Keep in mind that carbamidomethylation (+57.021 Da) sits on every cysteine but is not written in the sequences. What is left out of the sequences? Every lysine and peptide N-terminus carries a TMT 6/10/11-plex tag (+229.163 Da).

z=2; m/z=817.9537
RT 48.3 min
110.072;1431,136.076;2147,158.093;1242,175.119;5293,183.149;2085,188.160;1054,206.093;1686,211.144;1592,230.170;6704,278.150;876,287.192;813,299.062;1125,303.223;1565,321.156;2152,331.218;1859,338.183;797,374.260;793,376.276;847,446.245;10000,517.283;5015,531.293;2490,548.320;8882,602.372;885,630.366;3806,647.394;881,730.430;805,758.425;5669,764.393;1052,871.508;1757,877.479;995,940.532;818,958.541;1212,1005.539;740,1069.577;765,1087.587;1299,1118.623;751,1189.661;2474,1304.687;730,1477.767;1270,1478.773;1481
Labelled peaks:
175.119  y1
338.183  y2
548.320  y4
764.393  y6
877.479  y7
1005.539  y8
1118.623  y9
1189.661  y10
1304.687  y11
331.218  b1
446.245  b2
517.283  b3
630.366  b4
758.425  b5
871.508  b6
958.541  b7
1087.587  b8
158.093  y1-NH3
321.156  y2-NH3
531.293  y4-NH3
940.532  b7-H2O
1069.577  b8-H2O
303.223  a1
602.372  a4
730.430  a5
183.149  internal-PL-CO
211.144  internal-PL
136.076  immonium Y
230.170  cleaved tag
Peptide: TN(+0.98)ALQISEPLYR
Match probability: 99%
Mods: deamidation on N2
Elemental formula: C70[13C]4H120N17[15N]O23
Calculated mass: 1633.8878 Da
Share of listed intensity explained: 86%
Organism: Mus musculus
Neutral mass: 1633.893 Da
Order not fixed by the main ion series: P9-L10

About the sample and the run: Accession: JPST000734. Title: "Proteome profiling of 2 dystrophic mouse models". Sampled organism(s): Mus musculus. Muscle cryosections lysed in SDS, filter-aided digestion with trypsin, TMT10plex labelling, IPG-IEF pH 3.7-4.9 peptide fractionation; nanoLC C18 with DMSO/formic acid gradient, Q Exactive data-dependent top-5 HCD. Experimental condition: strain: C57BL/6 background; material: tibialis anterior muscle; health: mixed: healthy and Duchenne muscular dystrophy models; multiplexed genotypes: wild type, mdx, mdx52 (3 mice each); fraction: IEF fraction 33. Proteolysis: trypsin. Instrument: Q Exactive, HCD.